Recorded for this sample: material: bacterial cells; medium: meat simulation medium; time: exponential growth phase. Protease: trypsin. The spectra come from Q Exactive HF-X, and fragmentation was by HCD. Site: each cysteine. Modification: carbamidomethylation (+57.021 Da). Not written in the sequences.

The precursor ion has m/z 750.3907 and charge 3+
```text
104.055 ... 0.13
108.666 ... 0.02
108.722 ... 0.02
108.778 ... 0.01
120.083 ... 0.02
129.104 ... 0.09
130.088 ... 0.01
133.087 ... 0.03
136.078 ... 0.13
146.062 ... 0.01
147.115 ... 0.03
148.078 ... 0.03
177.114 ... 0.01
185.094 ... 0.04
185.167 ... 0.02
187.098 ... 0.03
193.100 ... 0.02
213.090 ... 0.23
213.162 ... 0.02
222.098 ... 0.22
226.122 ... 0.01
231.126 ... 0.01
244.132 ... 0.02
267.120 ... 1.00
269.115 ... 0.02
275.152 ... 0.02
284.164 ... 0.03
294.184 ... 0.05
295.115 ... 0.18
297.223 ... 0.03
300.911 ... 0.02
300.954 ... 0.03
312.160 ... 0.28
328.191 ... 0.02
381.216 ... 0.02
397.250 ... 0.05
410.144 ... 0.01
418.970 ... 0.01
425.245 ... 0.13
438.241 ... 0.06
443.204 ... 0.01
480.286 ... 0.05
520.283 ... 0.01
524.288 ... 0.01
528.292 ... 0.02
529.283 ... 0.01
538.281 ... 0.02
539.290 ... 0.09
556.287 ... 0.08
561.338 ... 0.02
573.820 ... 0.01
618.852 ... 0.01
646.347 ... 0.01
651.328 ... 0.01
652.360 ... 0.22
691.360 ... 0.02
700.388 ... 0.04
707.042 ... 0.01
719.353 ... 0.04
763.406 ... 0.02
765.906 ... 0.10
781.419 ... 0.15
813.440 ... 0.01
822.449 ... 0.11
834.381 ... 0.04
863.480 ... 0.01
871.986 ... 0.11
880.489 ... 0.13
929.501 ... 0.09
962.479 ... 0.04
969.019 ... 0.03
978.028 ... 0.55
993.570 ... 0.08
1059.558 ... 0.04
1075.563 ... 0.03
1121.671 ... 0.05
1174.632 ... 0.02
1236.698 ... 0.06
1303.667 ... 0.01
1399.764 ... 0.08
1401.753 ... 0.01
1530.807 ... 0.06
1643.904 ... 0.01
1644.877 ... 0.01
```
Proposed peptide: MYPDVLMYDKLVELTGSFK (99%)
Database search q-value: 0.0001
Observed mass: 2248.150 Da
Order taken from the database: E13-L14
Annotation: 104.055 [immonium M], 120.083 [immonium F], 129.104 [y1-H2O+], 130.088 [y1-NH3+], 136.078 [immonium Y], 147.115 [y1+], 185.094 [internal PD-CO], 185.167 [internal VL-CO], 213.090 [internal PD], 213.162 [internal VL], 244.132 [internal DK], 267.120 [a2+], 294.184 [y2+], 295.115 [b2+], 312.160 [internal PDV], 328.191 [internal DVL], 381.216 [y3+], 410.144 [internal MYD], 425.245 [internal PDVL], 438.241 [y4+], 520.283 [internal YDKL], 539.290 [y5+], 556.287 [internal PDVLM], 561.338 [y10++], 618.852 [y11++], 691.360 [a6+], 700.388 [y12++], 719.353 [b6+], 763.406 [y7-H2O+], 765.906 [y13++], 781.419 [y7+], 813.440 [y14-H2O++], 822.449 [y14++], 871.986 [y15++], 880.489 [y8+], 929.501 [y16++], 969.019 [y17-H2O++], 978.028 [y17++], 993.570 [y9+], 1059.558 [y18++], 1121.671 [y10+], 1236.698 [y11+], 1399.764 [y12+], 1530.807 [y13+], 1643.904 [y14+]